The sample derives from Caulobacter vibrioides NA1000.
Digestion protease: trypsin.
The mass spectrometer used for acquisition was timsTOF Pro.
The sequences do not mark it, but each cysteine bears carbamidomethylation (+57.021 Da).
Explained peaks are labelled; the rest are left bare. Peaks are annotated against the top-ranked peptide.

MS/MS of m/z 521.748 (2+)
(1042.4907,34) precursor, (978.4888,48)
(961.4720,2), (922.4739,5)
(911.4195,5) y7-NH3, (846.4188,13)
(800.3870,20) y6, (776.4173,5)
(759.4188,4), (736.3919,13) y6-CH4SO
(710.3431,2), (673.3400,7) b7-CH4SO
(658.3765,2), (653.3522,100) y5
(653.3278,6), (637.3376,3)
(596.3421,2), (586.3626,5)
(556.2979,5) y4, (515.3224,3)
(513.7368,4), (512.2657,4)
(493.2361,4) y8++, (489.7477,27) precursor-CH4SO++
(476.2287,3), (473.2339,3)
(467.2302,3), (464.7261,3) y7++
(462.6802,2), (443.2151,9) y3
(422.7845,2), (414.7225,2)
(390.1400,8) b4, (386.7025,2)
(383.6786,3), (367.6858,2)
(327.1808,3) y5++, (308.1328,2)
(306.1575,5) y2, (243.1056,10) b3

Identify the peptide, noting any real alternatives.
GGQM[+15.9949]PLHMR
Probability: 0.99

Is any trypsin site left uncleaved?
There are none.

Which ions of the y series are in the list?
y2, y3, y4, y5, y6, y7 and y8.

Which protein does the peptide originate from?
Large ribosomal subunit protein uL15 (rplO, B8H4F3), residues 52 to 60.

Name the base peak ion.
At m/z 653.3522 the ion is y5, which denotes the last 5 residues (PLHMR), charge 1+.